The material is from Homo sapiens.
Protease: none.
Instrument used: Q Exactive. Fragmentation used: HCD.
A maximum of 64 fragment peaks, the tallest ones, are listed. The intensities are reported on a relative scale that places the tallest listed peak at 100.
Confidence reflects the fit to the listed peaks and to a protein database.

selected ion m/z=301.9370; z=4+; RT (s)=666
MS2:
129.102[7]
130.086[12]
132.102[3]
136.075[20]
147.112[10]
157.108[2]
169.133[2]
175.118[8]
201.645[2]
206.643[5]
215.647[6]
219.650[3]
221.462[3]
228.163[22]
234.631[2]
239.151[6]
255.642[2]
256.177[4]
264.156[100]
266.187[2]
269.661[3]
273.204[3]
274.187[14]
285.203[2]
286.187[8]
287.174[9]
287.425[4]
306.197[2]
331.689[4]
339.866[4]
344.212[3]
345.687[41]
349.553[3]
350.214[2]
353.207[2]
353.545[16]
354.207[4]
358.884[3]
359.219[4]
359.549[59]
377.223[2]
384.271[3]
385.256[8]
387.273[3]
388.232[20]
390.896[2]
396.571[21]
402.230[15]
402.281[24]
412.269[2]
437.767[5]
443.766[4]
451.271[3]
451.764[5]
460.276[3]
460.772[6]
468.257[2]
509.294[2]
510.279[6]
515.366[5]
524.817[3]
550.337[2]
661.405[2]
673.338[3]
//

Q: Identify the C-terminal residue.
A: It is lysine (K).

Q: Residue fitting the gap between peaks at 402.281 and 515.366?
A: That is a gap of 113.085, so it matches leucine or isoleucine (L/I) (residue mass 113.084).

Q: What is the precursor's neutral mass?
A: By the relation M = (m/z − 1.00728) × 4, M is 1203.719 Da.

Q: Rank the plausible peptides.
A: RVRDYLVRK 99%

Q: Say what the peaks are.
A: 129.10 [y1-18], 130.09 [y1-17], 136.08 [imm(Y)], 147.11 [y1], 201.65 [y3^2+], 206.64 [b3^2+], 239.15 [b2-17], 255.64 [b4-17^2+], 256.18 [b2], 264.16 [b4^2+], 285.20 [y2-18], 286.19 [y2-17], 345.69 [b5^2+], 350.21 [y8^3+], 353.55 [b8^3+], 384.27 [y3-18], 385.26 [y3-17], 402.23 [b6^2+], 402.28 [y3], 451.76 [b7^2+], 509.29 [b4-18], 510.28 [b4-17], 515.37 [y4], 524.82 [y8^2+], 661.41 [y5-17], 673.34 [b5-17]

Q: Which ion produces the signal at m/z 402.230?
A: m/z 402.230 represents b6^2+, namely the first 6 residues (RVRDYL), charge 2+.

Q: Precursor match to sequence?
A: From the calculated m/z, 301.9373, an error of -0.9 ppm follows.

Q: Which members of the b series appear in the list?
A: b2, b3, b4, b5, b6, b7 and b8.

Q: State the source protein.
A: GTP-binding protein 1 (GTPBP1, O00178), residues 143 to 151.